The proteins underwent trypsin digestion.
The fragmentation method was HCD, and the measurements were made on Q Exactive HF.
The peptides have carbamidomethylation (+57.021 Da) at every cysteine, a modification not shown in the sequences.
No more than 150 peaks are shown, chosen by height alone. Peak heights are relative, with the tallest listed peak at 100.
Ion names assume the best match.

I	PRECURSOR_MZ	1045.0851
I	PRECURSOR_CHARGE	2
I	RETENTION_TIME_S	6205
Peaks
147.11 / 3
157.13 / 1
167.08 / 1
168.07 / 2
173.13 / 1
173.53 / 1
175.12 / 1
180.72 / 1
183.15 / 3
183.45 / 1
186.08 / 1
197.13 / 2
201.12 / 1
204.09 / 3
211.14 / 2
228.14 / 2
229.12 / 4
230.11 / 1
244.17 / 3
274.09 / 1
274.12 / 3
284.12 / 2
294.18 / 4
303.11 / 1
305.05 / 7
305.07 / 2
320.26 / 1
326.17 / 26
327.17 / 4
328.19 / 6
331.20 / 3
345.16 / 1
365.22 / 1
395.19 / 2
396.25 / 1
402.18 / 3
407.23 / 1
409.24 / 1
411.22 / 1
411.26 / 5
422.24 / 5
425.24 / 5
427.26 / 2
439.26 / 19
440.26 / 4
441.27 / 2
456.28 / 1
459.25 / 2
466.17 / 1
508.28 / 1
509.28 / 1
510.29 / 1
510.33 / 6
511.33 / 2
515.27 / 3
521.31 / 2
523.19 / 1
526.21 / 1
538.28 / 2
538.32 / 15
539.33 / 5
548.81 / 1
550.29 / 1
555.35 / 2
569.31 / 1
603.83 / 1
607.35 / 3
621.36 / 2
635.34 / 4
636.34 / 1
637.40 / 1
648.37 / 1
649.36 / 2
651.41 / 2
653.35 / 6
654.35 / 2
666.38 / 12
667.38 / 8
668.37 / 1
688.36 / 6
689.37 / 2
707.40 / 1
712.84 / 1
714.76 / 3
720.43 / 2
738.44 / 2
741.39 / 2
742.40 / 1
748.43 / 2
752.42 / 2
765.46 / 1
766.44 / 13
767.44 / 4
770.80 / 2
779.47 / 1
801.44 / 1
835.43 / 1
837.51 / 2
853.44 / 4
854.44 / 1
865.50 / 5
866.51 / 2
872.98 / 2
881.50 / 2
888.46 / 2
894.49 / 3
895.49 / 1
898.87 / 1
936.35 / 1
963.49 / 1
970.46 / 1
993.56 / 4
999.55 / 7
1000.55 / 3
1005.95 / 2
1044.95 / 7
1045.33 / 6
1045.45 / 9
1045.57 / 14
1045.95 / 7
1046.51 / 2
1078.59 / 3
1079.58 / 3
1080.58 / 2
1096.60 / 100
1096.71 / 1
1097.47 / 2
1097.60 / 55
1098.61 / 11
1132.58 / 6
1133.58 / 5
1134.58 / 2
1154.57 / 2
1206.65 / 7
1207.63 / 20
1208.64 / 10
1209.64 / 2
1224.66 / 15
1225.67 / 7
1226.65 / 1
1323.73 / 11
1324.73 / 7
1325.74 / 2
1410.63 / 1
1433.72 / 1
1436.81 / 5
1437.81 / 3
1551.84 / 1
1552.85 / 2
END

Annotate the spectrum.
- 147.11: y1
- 244.17: y2
- 331.20: y3
- 459.25: y4
- 688.36: y6
- 999.55: y9
- 1096.60: y10
- 548.81: y10(2+)
- 1224.66: y11
- 1323.73: y12
- 1436.81: y13
- 1551.84: y14
- 881.50: y16(2+)
- 229.12: b2
- 328.19: b3
- 425.24: b4
- 538.32: b5
- 653.35: b6
- 766.44: b7
- 865.50: b8
- 993.56: b9
- 569.31: y5-18
- 1078.59: y10-18
- 1079.58: y10-17
- 1206.65: y11-18
- 1207.63: y11-17
- 603.83: y11-18(2+)
- 872.98: y16-17(2+)
- 407.23: b4-18
- 635.34: b6-18
- 748.43: b7-18
- 201.12: a2
- 510.33: a5
- 738.44: a7
- 837.51: a8
- 183.15: int PL-28
- 197.13: int VP
- 211.14: int PL
- 228.14: int VQ
- 230.11: int TQ
- 326.17: int PLD
- 409.24: int PPTI
- 422.24: int VQPP
- 439.26: int PLDL
- 441.27: int LDLV
- 510.29: int PPTIT
- 666.38: int PLDLVQ
- 327.17: int PLD M+1
- 440.26: int PLDL M+1
- 511.33: a5 M+1
- 539.33: b5 M+1
- 636.34: b6-18 M+1
- 654.35: b6 M+1
- 689.37: y6 M+1
- 767.44: b7 M+1
- 866.51: b8 M+1
- 1000.55: y9 M+1
- 1080.58: y10-17 M+1
- 1097.60: y10 M+1
- 1098.61: y10 M+2
- 1208.64: y11-17 M+1
- 1209.64: y11-17 M+2
- 1225.67: y11 M+1
- 1324.73: y12 M+1
- 1325.74: y12 M+2
- 1437.81: y13 M+1
- 1552.85: y14 M+1

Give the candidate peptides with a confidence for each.
1. LDVPLDLVQPPTITQQSPK, very high

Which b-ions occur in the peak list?
b2, b3, b4, b5, b6, b7, b8 and b9.

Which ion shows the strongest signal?
The ion at m/z 1096.60 is y10, corresponding to the last 10 residues (PPTITQQSPK), charge 1+.

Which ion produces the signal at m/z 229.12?
m/z 229.12 is labelled b2, which refers to the first 2 residues (LD), charge 1+.

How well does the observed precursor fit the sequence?
The deviation from the calculated m/z of 1045.0806 is +4.3 ppm.